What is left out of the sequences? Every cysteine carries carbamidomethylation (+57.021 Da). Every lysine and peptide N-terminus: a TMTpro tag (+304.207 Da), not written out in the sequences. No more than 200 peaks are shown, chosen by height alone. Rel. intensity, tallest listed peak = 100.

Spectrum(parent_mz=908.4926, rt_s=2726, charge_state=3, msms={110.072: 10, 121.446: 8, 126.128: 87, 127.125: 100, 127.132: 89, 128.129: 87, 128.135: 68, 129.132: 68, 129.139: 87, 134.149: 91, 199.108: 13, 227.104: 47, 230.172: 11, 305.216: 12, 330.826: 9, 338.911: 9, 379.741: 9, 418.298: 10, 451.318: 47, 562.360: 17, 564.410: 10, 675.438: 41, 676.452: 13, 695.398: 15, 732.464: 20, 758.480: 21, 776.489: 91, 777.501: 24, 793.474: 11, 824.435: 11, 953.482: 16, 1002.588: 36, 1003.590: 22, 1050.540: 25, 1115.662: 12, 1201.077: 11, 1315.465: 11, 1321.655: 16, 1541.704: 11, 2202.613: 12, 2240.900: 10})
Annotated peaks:
m/z 127.125: tag reporter
m/z 134.149: tag reporter
m/z 776.489: b5+
m/z 127.132: tag reporter
m/z 129.139: tag reporter
m/z 128.129: tag reporter
m/z 126.128: tag reporter
m/z 128.135: tag reporter
m/z 129.132: tag reporter
m/z 451.318: y1+
m/z 227.104: PE internal
m/z 675.438: b4+
m/z 1002.588: b7+
m/z 1050.540: y6+
m/z 1003.590: b7+ iso1
m/z 758.480: b5-H2O+
m/z 562.360: b3+
m/z 1321.655: y9+
m/z 953.482: y5+
m/z 695.398: y3+
m/z 199.108: TP internal
m/z 1115.662: b8+
m/z 305.216: cleaved tag
m/z 824.435: y4+
m/z 418.298: b1+
Peptide matches:
1. LGSLTPEIVSTPSSPEEEDK [0.99]
Elemental formula: C106[13C]14H197N23[15N]4O43
Explained intensity: 85%
Backbone bonds with an ion: 12 of 19
From protein: UBX domain-containing protein 2B (Ubxn2b, Q0KL01)
Position in protein: 222-241
Species: Mus musculus
Measured neutral mass: 2722.456 Da
Stretches of unproven order: G2-S3, P6-E7, V9-T11, P12-S14, E18-D19

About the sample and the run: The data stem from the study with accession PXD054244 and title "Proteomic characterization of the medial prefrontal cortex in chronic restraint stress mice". Species of origin: Mus musculus. The enzyme used for digestion was trypsin. Acquisition instrument: Orbitrap Fusion Lumos.